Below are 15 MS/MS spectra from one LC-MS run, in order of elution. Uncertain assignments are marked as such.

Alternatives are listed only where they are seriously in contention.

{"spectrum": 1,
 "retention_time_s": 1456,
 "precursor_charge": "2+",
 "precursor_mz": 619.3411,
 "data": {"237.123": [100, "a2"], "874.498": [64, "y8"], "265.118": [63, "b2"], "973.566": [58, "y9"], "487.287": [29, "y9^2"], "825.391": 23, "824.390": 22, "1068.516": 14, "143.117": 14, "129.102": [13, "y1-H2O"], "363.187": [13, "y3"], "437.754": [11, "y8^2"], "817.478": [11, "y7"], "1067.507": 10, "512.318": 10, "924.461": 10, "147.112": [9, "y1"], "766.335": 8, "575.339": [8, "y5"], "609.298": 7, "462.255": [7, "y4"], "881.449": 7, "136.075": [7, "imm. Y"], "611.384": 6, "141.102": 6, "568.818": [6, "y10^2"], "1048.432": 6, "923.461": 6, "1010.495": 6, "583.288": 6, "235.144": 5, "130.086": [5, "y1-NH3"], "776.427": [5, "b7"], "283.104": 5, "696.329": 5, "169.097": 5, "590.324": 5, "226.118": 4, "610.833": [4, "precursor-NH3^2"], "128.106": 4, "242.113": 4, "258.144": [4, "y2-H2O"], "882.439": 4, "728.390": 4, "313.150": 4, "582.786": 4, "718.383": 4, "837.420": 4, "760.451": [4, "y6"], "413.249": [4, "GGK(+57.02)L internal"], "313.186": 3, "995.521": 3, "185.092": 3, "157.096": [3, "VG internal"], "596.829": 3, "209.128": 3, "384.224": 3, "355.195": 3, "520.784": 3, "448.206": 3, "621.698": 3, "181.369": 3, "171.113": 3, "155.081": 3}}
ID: TYVGGK(+57.02)LVSEK [0.90]

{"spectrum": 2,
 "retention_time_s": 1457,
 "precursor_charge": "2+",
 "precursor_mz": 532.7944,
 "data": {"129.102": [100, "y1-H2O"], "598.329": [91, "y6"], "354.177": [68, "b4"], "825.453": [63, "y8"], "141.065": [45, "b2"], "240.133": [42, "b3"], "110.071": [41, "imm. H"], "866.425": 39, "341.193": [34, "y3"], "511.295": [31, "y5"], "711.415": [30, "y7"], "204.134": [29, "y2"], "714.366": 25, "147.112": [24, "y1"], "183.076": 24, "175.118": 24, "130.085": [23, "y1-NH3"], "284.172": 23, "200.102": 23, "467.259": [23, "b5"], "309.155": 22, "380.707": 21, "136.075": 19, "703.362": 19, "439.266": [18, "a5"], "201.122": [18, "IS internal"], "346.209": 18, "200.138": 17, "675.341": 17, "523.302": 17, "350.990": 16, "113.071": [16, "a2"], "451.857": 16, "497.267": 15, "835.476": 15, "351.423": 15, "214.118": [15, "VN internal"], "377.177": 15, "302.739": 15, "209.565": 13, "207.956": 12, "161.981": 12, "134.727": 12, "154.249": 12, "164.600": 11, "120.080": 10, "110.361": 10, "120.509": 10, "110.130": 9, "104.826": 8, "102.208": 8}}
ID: (+26.02)-GGVNISAVHGK [0.90]

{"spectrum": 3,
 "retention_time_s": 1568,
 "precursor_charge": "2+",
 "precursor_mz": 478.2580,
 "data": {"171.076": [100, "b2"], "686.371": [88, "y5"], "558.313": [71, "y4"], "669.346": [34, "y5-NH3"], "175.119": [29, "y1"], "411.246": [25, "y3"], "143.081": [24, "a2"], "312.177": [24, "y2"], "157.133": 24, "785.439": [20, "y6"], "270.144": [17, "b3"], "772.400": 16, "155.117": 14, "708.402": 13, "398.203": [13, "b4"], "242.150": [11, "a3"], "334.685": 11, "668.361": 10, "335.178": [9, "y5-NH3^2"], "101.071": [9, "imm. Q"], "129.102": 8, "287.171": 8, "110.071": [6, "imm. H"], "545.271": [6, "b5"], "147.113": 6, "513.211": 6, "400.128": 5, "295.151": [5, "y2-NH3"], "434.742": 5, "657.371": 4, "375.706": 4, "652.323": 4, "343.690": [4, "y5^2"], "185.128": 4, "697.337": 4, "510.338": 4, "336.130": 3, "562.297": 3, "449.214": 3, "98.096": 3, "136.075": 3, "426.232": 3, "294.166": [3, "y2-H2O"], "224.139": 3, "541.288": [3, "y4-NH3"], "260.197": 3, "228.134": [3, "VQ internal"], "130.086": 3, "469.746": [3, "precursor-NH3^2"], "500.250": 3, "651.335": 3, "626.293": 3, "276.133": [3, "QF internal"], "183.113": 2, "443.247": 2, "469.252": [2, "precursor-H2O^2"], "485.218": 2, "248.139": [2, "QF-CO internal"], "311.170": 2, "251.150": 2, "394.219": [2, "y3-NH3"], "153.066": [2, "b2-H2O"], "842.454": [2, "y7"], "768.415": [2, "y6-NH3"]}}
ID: (+26.02)-SGVQFVHR [0.90]

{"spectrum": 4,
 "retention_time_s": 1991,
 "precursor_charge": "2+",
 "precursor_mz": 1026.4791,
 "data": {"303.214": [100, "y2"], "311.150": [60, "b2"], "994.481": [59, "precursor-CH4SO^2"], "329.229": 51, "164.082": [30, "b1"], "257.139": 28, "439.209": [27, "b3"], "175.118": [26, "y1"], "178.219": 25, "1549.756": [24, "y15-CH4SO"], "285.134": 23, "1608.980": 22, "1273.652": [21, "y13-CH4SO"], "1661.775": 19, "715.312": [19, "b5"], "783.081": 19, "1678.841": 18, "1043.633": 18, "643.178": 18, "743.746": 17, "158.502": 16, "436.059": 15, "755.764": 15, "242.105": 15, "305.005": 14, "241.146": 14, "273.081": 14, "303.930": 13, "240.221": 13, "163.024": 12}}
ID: (+26.02)-HFQFESNM(+15.99)TLSGAAADKR [0.40]

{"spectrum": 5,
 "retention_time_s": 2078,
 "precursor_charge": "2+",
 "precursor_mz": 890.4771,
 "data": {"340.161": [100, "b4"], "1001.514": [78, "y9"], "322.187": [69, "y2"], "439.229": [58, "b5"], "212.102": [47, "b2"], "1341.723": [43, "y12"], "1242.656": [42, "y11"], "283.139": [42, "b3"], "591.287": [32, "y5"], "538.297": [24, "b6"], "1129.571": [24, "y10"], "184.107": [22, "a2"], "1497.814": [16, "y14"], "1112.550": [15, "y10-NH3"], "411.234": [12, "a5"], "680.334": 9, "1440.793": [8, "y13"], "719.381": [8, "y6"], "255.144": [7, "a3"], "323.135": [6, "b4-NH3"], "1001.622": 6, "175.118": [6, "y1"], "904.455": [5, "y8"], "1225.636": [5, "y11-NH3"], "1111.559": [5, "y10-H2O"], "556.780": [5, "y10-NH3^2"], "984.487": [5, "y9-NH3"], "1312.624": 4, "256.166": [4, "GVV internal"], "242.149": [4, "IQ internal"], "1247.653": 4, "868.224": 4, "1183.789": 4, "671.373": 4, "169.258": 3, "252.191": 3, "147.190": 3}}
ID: (+26.02)-NAAGVVIQPNAKPGDFR [0.90]

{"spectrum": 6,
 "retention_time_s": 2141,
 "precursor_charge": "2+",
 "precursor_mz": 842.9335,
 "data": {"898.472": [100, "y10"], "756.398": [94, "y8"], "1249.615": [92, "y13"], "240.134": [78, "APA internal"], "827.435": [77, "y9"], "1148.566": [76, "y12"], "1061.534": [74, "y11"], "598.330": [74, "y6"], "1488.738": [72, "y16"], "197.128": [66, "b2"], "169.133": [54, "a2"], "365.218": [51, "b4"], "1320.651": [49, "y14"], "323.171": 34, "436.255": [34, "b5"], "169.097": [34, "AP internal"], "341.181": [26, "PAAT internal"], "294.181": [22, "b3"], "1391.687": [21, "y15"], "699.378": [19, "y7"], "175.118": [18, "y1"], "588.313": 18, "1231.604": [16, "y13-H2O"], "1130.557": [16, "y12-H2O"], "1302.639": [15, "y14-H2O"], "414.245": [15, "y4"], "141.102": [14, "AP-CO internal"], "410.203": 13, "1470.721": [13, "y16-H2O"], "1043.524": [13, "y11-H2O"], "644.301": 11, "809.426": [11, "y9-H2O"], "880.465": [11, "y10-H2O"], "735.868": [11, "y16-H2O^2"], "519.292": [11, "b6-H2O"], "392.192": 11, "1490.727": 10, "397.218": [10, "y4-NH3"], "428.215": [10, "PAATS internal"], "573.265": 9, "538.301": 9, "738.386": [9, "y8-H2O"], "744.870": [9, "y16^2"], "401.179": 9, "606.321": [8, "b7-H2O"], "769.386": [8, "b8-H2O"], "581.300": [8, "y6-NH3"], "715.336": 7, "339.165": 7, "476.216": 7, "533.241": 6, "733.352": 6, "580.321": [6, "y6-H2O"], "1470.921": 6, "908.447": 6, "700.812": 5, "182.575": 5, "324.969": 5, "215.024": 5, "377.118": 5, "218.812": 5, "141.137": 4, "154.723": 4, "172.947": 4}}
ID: (+26.02)-VAPAATSYAAGTPSPAAR [0.90]

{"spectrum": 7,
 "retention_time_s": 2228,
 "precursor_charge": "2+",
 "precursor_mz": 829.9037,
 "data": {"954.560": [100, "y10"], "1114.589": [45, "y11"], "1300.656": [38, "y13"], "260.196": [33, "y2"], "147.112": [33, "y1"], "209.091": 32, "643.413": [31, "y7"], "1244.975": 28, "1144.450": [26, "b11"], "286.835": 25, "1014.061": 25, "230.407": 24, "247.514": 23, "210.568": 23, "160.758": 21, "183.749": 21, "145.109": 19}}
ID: DKDDAC(+57.02)PDVAGLAALK [0.90]

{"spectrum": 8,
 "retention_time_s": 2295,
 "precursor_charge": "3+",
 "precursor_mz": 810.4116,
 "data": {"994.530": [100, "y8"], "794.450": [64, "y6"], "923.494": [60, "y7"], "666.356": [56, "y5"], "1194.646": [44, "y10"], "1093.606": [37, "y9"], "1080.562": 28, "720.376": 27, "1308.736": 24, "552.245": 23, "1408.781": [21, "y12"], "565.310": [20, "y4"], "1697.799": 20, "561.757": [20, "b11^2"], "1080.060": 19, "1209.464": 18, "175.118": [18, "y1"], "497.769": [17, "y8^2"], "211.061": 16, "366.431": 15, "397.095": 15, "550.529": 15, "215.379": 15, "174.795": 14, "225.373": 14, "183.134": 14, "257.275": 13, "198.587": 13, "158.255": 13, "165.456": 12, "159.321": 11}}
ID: N(+0.98)GVGESSKNFTLTVAEKTYLNR [0.50]; or NGVGESSKN(+0.98)FTLTVAEKTYLNR [0.40]

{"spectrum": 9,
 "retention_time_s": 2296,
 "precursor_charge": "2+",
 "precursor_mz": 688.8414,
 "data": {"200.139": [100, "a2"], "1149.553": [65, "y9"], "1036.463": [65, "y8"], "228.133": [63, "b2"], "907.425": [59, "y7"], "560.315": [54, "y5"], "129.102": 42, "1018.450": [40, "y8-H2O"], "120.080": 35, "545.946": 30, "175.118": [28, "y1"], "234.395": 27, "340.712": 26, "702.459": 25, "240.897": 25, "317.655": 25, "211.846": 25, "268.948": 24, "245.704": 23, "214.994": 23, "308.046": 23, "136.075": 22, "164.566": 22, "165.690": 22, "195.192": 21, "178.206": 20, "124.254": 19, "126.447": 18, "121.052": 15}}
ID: NLLEW(+31.99)ESQLGR [0.90]

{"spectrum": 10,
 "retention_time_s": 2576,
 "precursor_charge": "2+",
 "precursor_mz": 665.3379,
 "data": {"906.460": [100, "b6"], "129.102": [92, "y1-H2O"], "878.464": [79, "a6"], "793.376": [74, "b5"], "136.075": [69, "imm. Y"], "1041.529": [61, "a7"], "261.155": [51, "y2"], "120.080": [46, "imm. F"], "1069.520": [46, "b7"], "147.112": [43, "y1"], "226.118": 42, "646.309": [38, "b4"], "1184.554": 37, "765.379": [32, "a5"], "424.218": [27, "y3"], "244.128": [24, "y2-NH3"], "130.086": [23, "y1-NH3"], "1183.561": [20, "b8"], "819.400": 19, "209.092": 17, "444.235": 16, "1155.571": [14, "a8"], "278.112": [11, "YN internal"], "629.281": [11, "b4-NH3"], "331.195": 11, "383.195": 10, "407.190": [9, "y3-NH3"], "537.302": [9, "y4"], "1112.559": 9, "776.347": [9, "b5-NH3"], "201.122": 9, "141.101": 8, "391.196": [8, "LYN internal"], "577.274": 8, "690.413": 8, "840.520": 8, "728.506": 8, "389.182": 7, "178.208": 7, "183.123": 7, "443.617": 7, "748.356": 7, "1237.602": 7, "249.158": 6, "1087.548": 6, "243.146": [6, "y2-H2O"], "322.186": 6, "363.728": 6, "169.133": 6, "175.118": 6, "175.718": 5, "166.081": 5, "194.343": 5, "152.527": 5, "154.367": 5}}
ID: (+42.01)-RFNWFLYNK [0.55]

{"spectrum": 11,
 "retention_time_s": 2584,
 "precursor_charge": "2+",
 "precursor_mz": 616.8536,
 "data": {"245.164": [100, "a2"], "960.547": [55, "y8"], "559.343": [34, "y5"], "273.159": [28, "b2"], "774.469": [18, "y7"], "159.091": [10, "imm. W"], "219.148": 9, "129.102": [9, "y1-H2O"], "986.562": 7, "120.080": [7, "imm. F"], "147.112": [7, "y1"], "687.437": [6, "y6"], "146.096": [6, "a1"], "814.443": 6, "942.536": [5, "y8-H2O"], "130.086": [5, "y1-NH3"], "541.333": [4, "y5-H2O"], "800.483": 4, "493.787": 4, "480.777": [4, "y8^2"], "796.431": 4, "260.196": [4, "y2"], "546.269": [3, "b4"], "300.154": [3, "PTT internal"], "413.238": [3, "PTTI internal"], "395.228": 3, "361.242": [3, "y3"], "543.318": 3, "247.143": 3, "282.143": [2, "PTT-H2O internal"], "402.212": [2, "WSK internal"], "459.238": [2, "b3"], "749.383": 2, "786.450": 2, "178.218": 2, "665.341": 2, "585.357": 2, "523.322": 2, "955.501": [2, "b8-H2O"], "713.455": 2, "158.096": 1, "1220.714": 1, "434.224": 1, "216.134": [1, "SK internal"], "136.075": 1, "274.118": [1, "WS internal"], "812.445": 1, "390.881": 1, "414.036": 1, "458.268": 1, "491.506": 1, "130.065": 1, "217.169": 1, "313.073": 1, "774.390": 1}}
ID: (+26.02)-FVWSKPTTIK [0.30]

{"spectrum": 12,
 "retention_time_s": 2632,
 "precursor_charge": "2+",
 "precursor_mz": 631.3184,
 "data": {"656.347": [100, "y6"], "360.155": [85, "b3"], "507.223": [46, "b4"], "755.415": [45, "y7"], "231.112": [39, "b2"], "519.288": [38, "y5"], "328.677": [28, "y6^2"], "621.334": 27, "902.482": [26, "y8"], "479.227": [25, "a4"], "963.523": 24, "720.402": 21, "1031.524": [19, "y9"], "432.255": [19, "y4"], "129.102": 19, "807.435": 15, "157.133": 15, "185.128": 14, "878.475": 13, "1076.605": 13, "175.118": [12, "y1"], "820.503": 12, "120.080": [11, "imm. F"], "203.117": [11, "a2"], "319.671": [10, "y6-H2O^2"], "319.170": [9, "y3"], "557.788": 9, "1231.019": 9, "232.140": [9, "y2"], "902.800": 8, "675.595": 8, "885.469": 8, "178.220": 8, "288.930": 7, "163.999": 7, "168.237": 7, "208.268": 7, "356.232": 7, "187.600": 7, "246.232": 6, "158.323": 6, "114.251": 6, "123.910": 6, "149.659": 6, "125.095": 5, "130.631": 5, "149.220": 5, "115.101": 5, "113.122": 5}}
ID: (+26.02)-FGEFVHSLSGR [0.90]

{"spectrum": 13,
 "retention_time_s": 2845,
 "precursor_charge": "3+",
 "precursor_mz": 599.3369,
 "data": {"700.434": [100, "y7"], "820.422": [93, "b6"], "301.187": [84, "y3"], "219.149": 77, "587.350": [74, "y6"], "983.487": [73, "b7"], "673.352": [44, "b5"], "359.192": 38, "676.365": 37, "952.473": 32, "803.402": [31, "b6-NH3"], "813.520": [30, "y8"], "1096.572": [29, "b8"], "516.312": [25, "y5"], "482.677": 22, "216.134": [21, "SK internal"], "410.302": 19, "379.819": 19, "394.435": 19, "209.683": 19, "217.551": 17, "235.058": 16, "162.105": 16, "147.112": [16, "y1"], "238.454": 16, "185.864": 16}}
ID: (+26.02)-KEFELFYLLASKPGK [0.75]

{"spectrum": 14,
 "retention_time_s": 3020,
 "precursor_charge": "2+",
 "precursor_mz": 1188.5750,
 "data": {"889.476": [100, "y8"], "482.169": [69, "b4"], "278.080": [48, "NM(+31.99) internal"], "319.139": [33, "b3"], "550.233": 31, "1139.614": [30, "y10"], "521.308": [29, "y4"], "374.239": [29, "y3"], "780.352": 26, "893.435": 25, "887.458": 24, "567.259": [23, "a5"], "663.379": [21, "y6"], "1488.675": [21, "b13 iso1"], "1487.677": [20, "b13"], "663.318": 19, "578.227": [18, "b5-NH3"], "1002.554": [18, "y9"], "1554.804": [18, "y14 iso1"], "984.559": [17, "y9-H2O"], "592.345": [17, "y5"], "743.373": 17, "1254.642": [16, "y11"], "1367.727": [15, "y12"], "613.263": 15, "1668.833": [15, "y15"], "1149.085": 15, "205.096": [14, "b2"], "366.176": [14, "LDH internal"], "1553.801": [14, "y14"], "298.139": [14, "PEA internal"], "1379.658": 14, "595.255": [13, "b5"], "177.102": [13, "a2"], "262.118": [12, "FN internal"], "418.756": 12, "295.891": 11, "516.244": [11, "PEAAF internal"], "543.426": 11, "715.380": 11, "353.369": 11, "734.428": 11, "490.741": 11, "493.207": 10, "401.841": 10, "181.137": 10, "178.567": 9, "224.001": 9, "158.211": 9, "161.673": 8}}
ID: GFNM(+31.99)IIDGELDHLPEAAFNLK [0.90]

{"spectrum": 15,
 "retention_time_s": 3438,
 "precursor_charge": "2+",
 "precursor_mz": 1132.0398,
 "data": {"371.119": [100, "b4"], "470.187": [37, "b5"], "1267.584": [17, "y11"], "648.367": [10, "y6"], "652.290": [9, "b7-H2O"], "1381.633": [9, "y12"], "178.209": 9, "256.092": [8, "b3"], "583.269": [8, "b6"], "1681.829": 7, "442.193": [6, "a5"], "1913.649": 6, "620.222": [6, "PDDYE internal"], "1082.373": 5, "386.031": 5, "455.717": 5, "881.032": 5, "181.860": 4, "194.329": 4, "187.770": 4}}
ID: (+26.02)-DGGDVISLVNPDDYEGMTVLK [0.40]

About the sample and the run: Species of origin: Flavobacterium johnsoniae UW101. The sample: strain: UW101; extract: SDS-PAGE gel bands, trypsin digest. Proteolytic enzyme: trypsin. Data were collected on Orbitrap Fusion Lumos.